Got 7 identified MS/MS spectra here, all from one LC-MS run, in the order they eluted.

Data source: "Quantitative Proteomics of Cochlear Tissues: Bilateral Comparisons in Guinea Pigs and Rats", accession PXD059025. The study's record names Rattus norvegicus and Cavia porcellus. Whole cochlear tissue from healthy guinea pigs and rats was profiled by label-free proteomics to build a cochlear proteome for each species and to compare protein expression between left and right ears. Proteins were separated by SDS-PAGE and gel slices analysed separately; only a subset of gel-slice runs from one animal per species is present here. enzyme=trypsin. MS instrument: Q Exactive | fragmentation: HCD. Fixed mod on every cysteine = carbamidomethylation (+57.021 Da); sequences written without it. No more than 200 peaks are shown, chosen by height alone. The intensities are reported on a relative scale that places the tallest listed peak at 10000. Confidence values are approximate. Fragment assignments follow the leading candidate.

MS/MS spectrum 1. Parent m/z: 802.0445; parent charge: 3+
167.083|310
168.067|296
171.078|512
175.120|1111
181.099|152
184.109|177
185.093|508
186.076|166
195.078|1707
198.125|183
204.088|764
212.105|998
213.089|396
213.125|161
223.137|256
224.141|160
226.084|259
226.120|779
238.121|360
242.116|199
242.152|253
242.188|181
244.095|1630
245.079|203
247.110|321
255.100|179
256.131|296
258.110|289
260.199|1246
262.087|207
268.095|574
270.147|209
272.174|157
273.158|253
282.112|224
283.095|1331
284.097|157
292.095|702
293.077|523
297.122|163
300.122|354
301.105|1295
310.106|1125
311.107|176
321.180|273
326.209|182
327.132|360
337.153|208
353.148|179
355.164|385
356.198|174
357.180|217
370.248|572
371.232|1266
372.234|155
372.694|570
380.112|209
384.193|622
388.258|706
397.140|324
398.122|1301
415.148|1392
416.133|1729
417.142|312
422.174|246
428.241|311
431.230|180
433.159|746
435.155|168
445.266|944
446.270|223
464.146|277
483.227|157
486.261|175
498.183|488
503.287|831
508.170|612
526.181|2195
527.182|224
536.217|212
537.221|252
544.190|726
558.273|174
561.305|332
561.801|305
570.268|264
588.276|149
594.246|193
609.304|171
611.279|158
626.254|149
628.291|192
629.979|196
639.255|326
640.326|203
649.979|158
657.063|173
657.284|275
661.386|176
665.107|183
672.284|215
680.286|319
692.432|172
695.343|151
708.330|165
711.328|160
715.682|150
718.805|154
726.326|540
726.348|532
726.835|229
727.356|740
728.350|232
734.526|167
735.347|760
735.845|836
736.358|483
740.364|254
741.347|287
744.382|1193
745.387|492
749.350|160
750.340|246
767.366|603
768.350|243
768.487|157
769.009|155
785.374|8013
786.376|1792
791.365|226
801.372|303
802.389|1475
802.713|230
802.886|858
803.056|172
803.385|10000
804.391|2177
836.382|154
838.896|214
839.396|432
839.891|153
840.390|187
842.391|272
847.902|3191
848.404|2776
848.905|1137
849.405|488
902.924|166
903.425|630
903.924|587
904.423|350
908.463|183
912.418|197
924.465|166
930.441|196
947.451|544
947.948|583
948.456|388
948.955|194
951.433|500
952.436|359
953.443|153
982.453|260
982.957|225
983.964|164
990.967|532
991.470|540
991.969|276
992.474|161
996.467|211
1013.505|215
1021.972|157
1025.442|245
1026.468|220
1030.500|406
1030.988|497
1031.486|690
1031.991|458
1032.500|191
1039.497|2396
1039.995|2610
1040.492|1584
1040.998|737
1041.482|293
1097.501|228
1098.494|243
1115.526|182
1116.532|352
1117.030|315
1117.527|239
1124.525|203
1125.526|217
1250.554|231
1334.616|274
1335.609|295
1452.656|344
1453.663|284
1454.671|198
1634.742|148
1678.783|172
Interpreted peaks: y1 +R (175.120), y3 +NR (445.266), y3++ (223.137), y6 +SPD (744.382), y6++ (372.694), y9 +QQD (1115.526), y9++ (558.273), y12++ +PQE (735.347), y14++ +PQ (847.902), y16++ +AQ (947.451), y17++ +S (990.967), y18++ +P (1039.497), b2 +NP (212.105), b3 +D (327.132), y3-NH3 (428.241), y5-NH3 (640.326), y6-NH3 (727.356), y9-NH3 (1098.494), y12-NH3 (1452.656), y14-H2O++ (838.896), y14-NH3++ (839.396), y15-H2O++ (902.924), y15-NH3++ (903.425), y17-NH3++ (982.453), y18-NH3++ (1030.988), b2-NH3 (195.078), b3-NH3 (310.106), a2 (184.109), internal PSA-H2O (238.121), internal PSA (256.131), internal DPS-H2O (282.112), internal DPS (300.122), internal PQE-H2O (337.153), internal PQE (355.164), internal PSAQ (384.193), internal DSPD (415.148), internal QPQE (483.227), internal PSAQPQ (609.304), internal PQEQQ (611.279), b3-NH3 isotope (311.107), y3 isotope (446.270), y12++ isotope (735.845), y6 isotope (745.387), y14-NH3++ isotope (839.891), y14-NH3++ 2nd isotope (840.390), y14++ isotope (848.404), y14++ 2nd isotope (848.905), y14++ 3rd isotope (849.405), y15-NH3++ isotope (903.924), y15-NH3++ 2nd isotope (904.423), y16++ isotope (947.948), y16++ 2nd isotope (948.456), y16++ 3rd isotope (948.955), y17-NH3++ isotope (982.957), y17++ isotope (991.470), y17++ 2nd isotope (991.969), y17++ 3rd isotope (992.474), y18-NH3++ isotope (1031.486), y18-NH3++ 2nd isotope (1031.991), y18-NH3++ 3rd isotope (1032.500), y18++ isotope (1039.995), y18++ 2nd isotope (1040.492), y18++ 3rd isotope (1040.998), y12-NH3 isotope (1453.663), y12-NH3 2nd isotope (1454.671)
Assignment: NPDPSAQPQPQEQQDSPDNRR, fairly confident

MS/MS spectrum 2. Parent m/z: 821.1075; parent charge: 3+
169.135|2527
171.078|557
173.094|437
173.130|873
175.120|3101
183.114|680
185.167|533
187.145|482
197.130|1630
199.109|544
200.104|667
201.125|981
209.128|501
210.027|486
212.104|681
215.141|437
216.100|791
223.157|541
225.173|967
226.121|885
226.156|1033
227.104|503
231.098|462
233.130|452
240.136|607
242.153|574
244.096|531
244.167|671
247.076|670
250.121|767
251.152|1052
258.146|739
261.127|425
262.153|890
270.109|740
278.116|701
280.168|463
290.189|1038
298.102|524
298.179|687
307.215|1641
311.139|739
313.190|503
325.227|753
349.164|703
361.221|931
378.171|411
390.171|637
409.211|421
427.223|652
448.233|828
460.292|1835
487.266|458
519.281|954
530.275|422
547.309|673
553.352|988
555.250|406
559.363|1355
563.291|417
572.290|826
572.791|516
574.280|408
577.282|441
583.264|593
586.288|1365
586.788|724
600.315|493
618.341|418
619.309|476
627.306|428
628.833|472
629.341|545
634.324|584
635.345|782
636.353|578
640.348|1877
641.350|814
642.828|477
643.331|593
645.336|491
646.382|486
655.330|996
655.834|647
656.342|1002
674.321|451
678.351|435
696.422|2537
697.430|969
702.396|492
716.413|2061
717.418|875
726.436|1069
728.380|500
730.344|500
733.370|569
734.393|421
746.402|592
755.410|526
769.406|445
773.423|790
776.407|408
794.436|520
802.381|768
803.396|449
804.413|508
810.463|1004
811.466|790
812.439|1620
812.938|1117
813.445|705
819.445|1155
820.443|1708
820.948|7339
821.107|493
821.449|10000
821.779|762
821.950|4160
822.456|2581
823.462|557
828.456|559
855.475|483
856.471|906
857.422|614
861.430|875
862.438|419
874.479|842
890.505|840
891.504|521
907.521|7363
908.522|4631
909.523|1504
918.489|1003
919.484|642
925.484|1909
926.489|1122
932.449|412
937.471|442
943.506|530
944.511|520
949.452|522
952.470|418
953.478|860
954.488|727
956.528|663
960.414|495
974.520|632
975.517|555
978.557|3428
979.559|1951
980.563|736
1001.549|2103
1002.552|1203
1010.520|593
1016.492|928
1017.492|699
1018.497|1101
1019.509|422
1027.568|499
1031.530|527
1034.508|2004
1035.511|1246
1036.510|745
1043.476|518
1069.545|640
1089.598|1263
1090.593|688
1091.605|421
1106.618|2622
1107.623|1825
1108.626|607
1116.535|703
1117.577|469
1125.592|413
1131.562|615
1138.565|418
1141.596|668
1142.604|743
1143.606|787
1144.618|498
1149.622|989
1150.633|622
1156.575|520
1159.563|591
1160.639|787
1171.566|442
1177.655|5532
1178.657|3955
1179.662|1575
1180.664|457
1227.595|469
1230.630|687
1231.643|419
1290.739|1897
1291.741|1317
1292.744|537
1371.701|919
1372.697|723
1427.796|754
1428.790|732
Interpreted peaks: y1 +R (175.120), y2 +S (262.153), y3 +V (361.221), y4 +V (460.292), y5 +V (559.363), y6 +H (696.422), y7 +N (810.463), y8 +P (907.521), y9 +A (978.557), y10 +Q (1106.618), y11 +A (1177.655), y12 +L (1290.739), y13 +H (1427.796), b2 +KP (226.156), b3 +V (325.227), b7 (773.423), b8 +T (874.479), b9 +C (1034.508), b10 +H (1171.566), b10++ (586.288), b11++ +L (642.828), b12++ +A (678.351), y10-NH3 (1089.598), b2-NH3 (209.128), b3-H2O (307.215), b7-H2O (755.410), b8-H2O (856.471), b9-H2O (1016.492), b10-H2O++ (577.282), b13-H2O++ (733.370), p+++ (821.107), internal PV-CO (169.135), internal AT (173.094), internal VT-CO (173.130), internal VT-H2O (183.114), internal PV (197.130), internal AQ (200.104), internal VT (201.125), internal PN (212.104), internal HL-CO (223.157), internal TE (231.098), internal HL (251.152), internal PVT-H2O (280.168), internal CH (298.102), internal PVT (298.179), internal LAQ (313.190), internal PNH (349.164), internal TEF (378.171), internal PVTE (427.223), internal PNHV (448.233), b10++ isotope (586.788), b11++ isotope (643.331), y6 isotope (697.430), y7 isotope (811.466), y8 isotope (908.522), y8 2nd isotope (909.523), y9 isotope (979.559), y9 2nd isotope (980.563), b9-H2O isotope (1017.492), b9 isotope (1035.511), b9 2nd isotope (1036.510), y10-NH3 isotope (1090.593), y10-NH3 2nd isotope (1091.605), y10 isotope (1107.623), y10 2nd isotope (1108.626), y11 isotope (1178.657), y11 2nd isotope (1179.662), y11 3rd isotope (1180.664), y12 isotope (1291.741), y12 2nd isotope (1292.744), y13 isotope (1428.790)
Assignment: KPVTEFATCHLAQAPNHVVVSR, confident

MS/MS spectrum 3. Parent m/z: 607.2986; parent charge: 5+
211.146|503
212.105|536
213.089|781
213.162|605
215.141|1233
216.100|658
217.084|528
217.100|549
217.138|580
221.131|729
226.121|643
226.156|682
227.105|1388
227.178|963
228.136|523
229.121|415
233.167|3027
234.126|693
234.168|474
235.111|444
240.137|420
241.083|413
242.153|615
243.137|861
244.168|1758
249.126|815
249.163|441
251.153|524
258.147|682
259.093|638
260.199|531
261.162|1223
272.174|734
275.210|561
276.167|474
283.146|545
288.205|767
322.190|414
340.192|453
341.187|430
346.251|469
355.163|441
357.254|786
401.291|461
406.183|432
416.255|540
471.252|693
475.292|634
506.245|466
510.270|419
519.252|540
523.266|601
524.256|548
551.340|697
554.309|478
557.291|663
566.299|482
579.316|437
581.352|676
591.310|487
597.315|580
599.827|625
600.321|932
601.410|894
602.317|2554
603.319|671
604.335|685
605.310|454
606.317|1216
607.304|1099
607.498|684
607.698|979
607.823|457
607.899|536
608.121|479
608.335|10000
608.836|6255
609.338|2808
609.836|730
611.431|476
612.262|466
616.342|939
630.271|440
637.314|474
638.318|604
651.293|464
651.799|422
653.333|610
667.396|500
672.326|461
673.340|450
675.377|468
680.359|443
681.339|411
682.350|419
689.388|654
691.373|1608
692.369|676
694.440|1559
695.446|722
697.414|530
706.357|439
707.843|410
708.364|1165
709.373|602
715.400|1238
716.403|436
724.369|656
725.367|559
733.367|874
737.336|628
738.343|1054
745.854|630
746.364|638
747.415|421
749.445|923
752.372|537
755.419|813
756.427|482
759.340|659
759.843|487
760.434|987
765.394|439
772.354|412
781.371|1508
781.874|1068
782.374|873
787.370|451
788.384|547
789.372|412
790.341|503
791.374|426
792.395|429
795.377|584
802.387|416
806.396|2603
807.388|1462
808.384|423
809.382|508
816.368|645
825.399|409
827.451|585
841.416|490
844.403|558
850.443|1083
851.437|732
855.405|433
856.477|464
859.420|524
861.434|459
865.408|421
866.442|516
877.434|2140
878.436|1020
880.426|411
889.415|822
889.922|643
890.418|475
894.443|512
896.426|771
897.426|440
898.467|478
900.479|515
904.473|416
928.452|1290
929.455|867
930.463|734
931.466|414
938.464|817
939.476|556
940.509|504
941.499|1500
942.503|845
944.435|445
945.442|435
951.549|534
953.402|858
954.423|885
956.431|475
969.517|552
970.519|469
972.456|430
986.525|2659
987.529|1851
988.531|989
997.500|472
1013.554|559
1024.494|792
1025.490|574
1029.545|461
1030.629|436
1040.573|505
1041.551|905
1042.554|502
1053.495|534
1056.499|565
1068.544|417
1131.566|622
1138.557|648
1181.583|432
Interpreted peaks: y2 +KK (275.210), y3 +A (346.251), y4 +E (475.292), y5 +E (604.335), y6 +S (691.373), y7 +D (806.396), y8 +A (877.434), y9 +F (1024.494), y10 +N (1138.557), b2 +FL (261.162), b4 +EE (519.252), b11++ (681.339), b12++ +E (745.854), b13++ +A (781.371), y7-H2O (788.384), y7-NH3 (789.372), y8-H2O (859.420), b11-H2O++ (672.326), b12-NH3++ (737.336), b15-H2O++ (889.415), a2 (233.167), internal LEEV (471.252), a2 isotope (234.168), b13++ isotope (781.874), b13++ 2nd isotope (782.374), y8 isotope (878.436), b15-H2O++ isotope (889.922), b15-H2O++ 2nd isotope (890.418), y9 isotope (1025.490)
Assignment: FLEEVKNNYHSEAFSVNFADSEEAKK, fairly confident

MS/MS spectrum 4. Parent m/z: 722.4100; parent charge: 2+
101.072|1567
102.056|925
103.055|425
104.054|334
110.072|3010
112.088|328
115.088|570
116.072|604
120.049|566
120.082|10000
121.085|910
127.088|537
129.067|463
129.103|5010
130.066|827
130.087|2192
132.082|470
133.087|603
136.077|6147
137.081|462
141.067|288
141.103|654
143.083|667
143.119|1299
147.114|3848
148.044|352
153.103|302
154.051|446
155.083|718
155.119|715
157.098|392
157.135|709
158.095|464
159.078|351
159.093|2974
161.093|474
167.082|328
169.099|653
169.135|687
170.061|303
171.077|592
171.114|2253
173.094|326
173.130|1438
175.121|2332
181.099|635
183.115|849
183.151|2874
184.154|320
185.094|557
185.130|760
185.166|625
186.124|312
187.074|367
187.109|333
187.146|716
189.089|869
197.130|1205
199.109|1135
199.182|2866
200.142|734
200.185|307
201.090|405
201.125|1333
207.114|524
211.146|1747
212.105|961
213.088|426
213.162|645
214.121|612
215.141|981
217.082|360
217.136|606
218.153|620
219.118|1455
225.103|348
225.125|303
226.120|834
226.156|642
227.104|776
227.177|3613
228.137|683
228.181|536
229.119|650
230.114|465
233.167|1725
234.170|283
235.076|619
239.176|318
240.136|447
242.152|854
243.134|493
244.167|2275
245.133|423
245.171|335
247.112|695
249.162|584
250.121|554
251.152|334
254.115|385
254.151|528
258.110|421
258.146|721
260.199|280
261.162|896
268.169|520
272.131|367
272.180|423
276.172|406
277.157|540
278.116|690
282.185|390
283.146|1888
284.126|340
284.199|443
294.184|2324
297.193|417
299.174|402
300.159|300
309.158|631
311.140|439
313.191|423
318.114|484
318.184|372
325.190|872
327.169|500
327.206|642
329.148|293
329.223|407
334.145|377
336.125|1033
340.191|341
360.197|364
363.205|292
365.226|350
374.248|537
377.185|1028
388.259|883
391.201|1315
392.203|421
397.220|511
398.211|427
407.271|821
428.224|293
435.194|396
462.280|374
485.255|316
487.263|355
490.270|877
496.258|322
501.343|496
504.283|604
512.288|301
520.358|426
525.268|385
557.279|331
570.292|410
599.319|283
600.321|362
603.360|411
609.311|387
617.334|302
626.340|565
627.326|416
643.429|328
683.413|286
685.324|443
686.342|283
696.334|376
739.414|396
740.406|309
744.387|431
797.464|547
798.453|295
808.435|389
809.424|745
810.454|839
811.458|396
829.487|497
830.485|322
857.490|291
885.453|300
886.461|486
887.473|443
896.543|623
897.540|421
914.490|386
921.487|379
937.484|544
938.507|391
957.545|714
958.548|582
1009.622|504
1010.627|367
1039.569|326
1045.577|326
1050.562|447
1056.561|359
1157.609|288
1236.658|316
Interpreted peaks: y1 +K (147.114), y2 +F (294.184), y3 +L (407.271), y4 +L (520.358), y5 +Y (683.413), y6 +N (797.464), y8 +LV (1009.622), b2 +TS (189.089), b3 +M[Oxidation] (336.125), b4 +V (435.194), y1-H2O (129.103), y1-NH3 (130.087), y2-H2O (276.172), y2-NH3 (277.157), b2-H2O (171.077), b3-H2O (318.114), a2 (161.093), internal LVN (327.206), internal SM[Oxidation]V (334.145), internal M[Oxidation]VL (360.197), internal LLF (374.248), internal VNY (377.185), internal NYL (391.201), internal LVNY (490.270), internal NYLL (504.283), imm. M (104.054), imm. F (120.082), imm. Y (136.077), imm. F isotope (121.085), imm. Y isotope (137.081), internal NYL isotope (392.203), y8 isotope (1010.627)
Assignment: TSM[Oxidation]VLVNYLLFK, confident

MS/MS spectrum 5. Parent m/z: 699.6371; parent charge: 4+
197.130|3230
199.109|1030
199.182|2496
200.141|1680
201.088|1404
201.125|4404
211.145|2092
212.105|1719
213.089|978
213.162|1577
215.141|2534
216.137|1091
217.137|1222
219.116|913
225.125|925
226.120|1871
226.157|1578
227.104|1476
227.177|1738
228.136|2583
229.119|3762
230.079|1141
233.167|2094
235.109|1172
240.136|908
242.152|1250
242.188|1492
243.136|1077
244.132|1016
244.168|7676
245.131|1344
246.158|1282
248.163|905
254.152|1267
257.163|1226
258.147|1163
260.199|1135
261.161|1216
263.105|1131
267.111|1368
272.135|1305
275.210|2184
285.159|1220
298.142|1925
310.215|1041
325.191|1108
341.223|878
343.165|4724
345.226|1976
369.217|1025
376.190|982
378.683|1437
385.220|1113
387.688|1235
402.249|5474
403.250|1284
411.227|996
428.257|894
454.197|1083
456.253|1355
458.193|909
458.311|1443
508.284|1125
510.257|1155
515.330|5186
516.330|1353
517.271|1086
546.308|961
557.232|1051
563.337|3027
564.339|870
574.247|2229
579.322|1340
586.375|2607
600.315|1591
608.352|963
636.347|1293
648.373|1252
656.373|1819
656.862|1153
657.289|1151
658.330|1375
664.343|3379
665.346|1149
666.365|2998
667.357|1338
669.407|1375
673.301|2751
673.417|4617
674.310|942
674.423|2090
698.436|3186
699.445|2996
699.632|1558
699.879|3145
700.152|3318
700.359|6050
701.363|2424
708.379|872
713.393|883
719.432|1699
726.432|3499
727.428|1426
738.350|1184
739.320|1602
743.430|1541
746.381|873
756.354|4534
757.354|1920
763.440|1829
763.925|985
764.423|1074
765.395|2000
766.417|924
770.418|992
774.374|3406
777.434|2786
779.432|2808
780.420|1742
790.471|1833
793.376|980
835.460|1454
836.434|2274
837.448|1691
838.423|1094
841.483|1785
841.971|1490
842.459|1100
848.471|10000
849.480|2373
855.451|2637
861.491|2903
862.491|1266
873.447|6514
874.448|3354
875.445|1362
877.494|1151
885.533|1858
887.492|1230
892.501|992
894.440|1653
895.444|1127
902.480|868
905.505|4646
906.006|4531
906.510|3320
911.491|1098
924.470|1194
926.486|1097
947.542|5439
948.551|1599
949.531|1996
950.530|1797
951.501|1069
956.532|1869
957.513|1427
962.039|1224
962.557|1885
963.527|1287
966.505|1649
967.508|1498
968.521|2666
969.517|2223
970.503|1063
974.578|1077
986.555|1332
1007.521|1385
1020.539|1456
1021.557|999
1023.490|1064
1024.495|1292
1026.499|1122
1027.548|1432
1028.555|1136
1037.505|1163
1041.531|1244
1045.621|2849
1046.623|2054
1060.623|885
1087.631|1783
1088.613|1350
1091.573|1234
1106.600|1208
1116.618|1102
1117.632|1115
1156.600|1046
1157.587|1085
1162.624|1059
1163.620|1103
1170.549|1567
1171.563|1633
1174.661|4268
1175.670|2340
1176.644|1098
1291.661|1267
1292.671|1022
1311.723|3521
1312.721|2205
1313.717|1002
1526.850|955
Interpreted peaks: y2 +KK (275.210), y5 +EML (648.373), y6 +A (719.432), y7 +A (790.471), y8 +A (861.491), y9 +L (974.578), y10 +A (1045.621), y11 +E (1174.661), y12 +H (1311.723), y12++ (656.373), y14++ +TL (763.440), y16++ +GV (841.483), y18++ +GA (905.505), y19++ +I (962.039), b2 +SK (216.137), b5 +DDQ (574.247), b7 +VT (774.374), b7++ (387.688), b8 +V (873.447), b18++ (911.491), y11-NH3++ (579.322), b2-NH3 (199.109), b5-NH3 (557.232), b7-H2O (756.354), b7-H2O++ (378.683), b9-H2O (968.521), b18-H2O++ (902.480), p++++ (699.632), internal AGV (228.136), internal GVT-H2O (240.136), internal IGA (242.152), internal GVT (258.147), internal GAGV (285.159), internal VIGA (341.223), internal DQV (343.165), internal QVTV (428.257), internal DDQV (458.193), p++++ isotope (699.879), b7-H2O isotope (757.354), y8 isotope (862.491), b8 isotope (874.448), b8 2nd isotope (875.445), y18++ isotope (906.006), y18++ 2nd isotope (906.510), b9-H2O isotope (969.517), y10 isotope (1046.623), y11 isotope (1175.670), y12 isotope (1312.721), y12 2nd isotope (1313.717)
Assignment: SKDDQVTVIGAGVTLHEALAAAEMLKK, fairly confident

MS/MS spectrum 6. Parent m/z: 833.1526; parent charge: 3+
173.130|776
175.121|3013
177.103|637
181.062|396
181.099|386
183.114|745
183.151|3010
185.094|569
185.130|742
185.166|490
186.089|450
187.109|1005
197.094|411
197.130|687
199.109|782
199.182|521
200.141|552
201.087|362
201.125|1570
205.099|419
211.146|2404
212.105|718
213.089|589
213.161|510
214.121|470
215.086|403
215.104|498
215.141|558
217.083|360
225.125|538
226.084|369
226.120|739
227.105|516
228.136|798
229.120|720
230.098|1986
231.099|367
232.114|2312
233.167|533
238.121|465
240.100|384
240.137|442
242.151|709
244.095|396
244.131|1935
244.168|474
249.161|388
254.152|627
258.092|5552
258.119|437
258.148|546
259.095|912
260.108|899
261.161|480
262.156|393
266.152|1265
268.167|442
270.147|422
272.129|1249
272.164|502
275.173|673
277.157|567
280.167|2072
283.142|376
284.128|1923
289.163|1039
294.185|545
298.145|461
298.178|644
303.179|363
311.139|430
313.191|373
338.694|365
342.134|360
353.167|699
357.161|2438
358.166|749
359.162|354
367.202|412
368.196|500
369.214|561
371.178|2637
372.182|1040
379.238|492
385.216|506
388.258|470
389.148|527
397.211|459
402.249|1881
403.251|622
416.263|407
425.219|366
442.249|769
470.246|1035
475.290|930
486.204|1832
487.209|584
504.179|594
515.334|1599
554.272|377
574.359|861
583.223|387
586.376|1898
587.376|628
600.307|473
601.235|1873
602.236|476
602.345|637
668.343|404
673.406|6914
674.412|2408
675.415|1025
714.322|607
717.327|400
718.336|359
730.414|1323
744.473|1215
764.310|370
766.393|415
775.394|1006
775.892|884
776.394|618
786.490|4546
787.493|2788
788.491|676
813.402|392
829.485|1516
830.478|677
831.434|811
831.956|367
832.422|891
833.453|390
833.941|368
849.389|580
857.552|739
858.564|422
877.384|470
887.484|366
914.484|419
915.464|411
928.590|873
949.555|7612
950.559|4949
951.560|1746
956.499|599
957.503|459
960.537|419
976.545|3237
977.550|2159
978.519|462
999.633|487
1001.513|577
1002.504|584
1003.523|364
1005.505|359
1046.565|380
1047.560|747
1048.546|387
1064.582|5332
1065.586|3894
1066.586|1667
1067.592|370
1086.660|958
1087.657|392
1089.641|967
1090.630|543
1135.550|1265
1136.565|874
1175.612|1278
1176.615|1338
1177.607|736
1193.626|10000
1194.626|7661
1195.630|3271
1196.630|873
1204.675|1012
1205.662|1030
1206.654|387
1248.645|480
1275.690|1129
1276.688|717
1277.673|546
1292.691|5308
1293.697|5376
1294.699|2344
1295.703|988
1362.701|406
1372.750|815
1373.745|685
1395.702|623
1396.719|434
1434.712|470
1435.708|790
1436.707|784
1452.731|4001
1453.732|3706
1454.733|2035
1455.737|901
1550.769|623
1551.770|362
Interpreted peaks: y3 +GAK (275.173), y4 +L (388.258), y5 +S (475.290), y6 +V (574.359), y8 +AV (744.473), y9 +L (857.552), y10 +A (928.590), y11 +A (999.633), y12 +S (1086.660), b2 +NP (212.105), b6 (668.343), b8 +VF (914.484), b9 +S (1001.513), y2-H2O (200.141), y2-NH3 (201.125), y3-NH3 (258.148), y12 isotope (1087.657)
Assignment: NPDKNVVFSPLSISAALAVVSLGAK, fairly confident
Probable second peptide in the scan: LPCVEDYLSAILNR (2+, m/z 831.94): y1 (175.121), b2 (211.146), y2 (289.163), b3 (371.178), y3 (402.249), b4 (470.246), y4 (515.334), y5 (586.376), y6 (673.406), b6 (714.322), y7 (786.490), b7 (877.384), y8 (949.555), y9 (1064.582), y10 (1193.626), y11 (1292.691), y12 (1452.731)

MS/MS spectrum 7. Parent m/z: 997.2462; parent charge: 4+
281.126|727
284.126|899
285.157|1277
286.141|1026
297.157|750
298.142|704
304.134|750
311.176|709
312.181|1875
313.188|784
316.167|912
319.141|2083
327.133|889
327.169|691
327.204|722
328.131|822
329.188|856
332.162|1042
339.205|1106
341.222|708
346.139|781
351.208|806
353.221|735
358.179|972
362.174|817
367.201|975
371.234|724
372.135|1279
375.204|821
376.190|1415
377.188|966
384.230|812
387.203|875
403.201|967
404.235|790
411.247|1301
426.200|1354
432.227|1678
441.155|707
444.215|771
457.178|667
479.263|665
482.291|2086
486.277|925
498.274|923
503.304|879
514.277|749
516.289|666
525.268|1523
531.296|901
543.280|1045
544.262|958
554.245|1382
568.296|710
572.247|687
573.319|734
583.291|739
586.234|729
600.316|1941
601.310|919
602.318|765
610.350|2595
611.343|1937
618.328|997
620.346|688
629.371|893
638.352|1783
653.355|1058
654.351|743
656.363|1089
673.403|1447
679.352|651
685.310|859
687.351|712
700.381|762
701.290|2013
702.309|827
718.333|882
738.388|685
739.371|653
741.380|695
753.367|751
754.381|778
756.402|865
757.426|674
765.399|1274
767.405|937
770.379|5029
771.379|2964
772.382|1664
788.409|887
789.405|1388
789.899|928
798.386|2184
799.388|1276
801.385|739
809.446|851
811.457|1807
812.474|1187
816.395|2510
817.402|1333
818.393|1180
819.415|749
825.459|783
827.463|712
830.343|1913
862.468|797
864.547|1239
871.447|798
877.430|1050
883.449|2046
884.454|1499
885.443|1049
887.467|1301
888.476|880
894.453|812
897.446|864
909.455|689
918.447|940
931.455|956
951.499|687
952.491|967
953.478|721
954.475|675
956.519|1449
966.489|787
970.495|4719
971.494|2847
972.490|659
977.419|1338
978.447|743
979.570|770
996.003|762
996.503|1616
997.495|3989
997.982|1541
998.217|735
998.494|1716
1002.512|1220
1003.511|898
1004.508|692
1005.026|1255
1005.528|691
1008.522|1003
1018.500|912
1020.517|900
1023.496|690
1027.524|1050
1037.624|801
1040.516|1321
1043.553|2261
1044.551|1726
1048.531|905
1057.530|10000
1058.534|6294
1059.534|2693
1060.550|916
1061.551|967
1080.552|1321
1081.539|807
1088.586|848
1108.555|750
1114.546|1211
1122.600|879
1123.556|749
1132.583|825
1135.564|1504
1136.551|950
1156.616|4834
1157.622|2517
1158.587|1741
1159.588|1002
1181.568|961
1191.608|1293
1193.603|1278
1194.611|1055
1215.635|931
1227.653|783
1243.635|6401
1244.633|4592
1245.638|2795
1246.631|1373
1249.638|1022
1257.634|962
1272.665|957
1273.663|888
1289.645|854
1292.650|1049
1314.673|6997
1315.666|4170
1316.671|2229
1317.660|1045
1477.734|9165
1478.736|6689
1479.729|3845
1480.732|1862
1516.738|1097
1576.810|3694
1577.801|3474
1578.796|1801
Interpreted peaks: y2 +HR (312.181), y3 +V (411.247), y4 +A (482.291), y6 +GA (610.350), y7 +C (770.379), y8 +I (883.449), y9 +S (970.495), y10 +S (1057.530), y11 +V (1156.616), y12 +S (1243.635), y13 +A (1314.673), y14 +Y (1477.734), y14++ (739.371), y15 +V (1576.810), y33+++ (1181.568), b3 +EKA (329.188), b4 +D (444.215), b5 +V (543.280), b6 +L (656.363), b7 +C (816.395), y9-H2O (952.491), y9-NH3 (953.478), y10-NH3 (1040.516), b3-H2O (311.176), b4-H2O (426.200), b5-H2O (525.268), b6-H2O (638.352), b7-H2O (798.386), b13-H2O++ (685.310), a7 (788.409), internal GNI (285.157), internal ADV (286.141), internal FGN (319.141), internal NIV (327.204), internal CPGG (372.135), internal GNIV (384.230), internal FGNI (432.227), y7 isotope (771.379), y7 2nd isotope (772.382), b7-H2O isotope (799.388), b7 isotope (817.402), y8 isotope (884.454), y9-NH3 isotope (954.475), y9 isotope (971.494), y9 2nd isotope (972.490), y10 isotope (1058.534), y10 2nd isotope (1059.534), y11 isotope (1157.622), y12 isotope (1244.633), y12 2nd isotope (1245.638), y12 3rd isotope (1246.631), y13 isotope (1315.666), y13 2nd isotope (1316.671), y14 isotope (1478.736), y14 2nd isotope (1479.729), y14 3rd isotope (1480.732), y15 isotope (1577.801), y15 2nd isotope (1578.796)
Assignment: EKADVLCPGGCSLEEFSVFGNIVYASVSSICGAAVHR, fairly confident